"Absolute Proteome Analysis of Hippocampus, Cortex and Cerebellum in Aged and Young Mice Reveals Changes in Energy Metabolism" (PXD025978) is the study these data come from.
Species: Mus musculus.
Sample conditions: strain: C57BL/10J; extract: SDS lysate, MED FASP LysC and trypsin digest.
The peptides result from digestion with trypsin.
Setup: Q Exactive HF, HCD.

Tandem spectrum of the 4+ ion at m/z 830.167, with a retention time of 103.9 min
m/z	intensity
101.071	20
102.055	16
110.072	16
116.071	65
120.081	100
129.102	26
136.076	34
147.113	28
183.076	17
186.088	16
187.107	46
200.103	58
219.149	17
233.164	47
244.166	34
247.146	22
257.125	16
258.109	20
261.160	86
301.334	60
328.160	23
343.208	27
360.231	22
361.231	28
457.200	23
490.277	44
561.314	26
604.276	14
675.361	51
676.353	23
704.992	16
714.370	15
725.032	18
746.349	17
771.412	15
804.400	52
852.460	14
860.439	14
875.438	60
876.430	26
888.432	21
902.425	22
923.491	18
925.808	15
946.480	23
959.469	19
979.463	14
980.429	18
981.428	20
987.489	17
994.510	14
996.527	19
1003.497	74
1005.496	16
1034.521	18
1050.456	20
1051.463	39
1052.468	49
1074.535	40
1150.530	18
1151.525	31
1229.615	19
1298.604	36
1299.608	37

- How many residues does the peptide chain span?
  A total of 34 residues.

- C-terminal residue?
  Proline, symbol P.

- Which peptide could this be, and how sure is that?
  AQQEFAAGVFSNPAVRTAAANAAAGAAENAFRAP [confident, 99%]

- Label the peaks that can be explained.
  immonium Q = 101.07 | immonium E = 102.06 | y1 = 116.07 | immonium F = 120.08 | b2-NH3 = 183.08 | internal AN = 186.09 | y2 = 187.11 | b2 = 200.10 | internal VF-CO = 219.15 | internal VF = 247.15 | internal QQ = 257.13 | internal QE = 258.11 | b3 = 328.16 | y3 = 343.21 | b4 = 457.20 | y4 = 490.28 | y5 = 561.31 | b5 = 604.28 | y6 = 675.36 | b7 = 746.35 | y7 = 804.40 | y8 = 875.44 | b9 = 902.43 | y9 = 946.48 | b20²⁺ = 994.51 | y10 = 1003.50 | y22²⁺ = 1034.52 | y11 = 1074.54

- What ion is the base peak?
  m/z 120.081 is immonium F: the immonium ion of phenylalanine.

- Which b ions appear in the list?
  b2, b3, b4, b5, b7, b9 and b20.

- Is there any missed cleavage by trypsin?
  2, C-terminal to R16 and R32.